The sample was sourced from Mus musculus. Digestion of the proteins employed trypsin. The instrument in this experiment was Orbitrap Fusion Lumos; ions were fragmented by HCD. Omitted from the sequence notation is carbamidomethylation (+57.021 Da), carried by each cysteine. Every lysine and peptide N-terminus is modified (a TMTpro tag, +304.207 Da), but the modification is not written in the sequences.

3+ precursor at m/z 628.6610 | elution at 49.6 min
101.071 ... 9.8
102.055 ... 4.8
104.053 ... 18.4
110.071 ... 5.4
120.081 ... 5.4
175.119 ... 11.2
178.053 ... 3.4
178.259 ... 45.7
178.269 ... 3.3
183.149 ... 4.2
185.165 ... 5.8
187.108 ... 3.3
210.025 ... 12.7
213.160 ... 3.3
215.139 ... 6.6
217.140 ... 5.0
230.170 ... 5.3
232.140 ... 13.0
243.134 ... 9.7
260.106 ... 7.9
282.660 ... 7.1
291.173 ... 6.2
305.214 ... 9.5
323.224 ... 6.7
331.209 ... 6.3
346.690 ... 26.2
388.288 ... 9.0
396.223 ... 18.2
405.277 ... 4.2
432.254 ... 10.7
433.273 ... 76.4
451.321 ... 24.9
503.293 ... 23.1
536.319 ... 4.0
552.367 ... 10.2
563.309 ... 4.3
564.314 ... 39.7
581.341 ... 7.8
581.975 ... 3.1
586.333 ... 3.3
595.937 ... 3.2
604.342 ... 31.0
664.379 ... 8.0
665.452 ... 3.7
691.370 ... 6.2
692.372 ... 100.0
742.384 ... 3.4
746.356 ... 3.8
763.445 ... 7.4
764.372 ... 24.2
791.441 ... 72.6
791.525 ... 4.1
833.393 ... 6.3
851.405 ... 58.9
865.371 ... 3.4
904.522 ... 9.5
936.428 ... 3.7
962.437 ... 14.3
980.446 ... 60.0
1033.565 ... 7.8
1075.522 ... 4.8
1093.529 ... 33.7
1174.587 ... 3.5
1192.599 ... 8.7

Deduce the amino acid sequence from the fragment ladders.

The precursor's neutral mass is 1882.961 Da, given m/z 628.6610 and charge 3+.

y ions in order from the C-terminus, measured from water plus a proton (19.018):
y1 175.119: +156.101 = R
y2 232.140: +57.021 = G
y3 331.209: +99.069 = V
y4 432.254: +101.045 = T
y5 503.293: +71.039 = A
y6 604.342: +101.049 = T
y7 764.372: +160.030 = C(+57.02)
y8 851.405: +87.033 = S
y9 980.446: +129.041 = E
y10 1093.529: +113.083 = L/I
y11 1192.599: +99.070 = V
The last y ion falls 691.37 short of MH+, which corresponds to a gap (residues unknown)

Series: b; read from: N-terminus; start: a proton (1.007):
b1 433.273: +432.266 = Q with the terminal +304.21
b2 564.314: +131.041 = M
b3 692.372: +128.058 = Q
b4 791.441: +99.069 = V
b5 904.522: +113.081 = L/I
b6 1033.565: +129.043 = E

Match: QMQVLESCTATVGR, calculated mass 1882.957 Da. Telling L from I takes more than these masses.

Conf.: almost certain, 99%
Fragment ions: 175.119 y(1)+ | 232.140 y(2)+ | 331.209 y(3)+ | 432.254 y(4)+ | 503.293 y(5)+ | 604.342 y(6)+ | 764.372 y(7)+ | 851.405 y(8)+ | 980.446 y(9)+ | 1093.529 y(10)+ | 1192.599 y(11)+ | 433.273 b(1)+ | 564.314 b(2)+ | 692.372 b(3)+ | 791.441 b(4)+ | 904.522 b(5)+ | 1033.565 b(6)+ | 586.333 y(6)-H2O+ | 746.356 y(7)-H2O+ | 833.393 y(8)-H2O+ | 962.437 y(9)-H2O+ | 1075.522 y(10)-H2O+ | 1174.587 y(11)-H2O+ | 405.277 a(1)+ | 536.319 a(2)+ | 664.379 a(3)+ | 763.445 a(4)+ | 185.165 internal VL-CO | 213.160 internal VL | 215.139 internal LE-CO | 243.134 internal LE | 260.106 internal MQ | 101.071 imm(Q) | 102.055 imm(E) | 104.053 imm(M) | 305.214 whole tag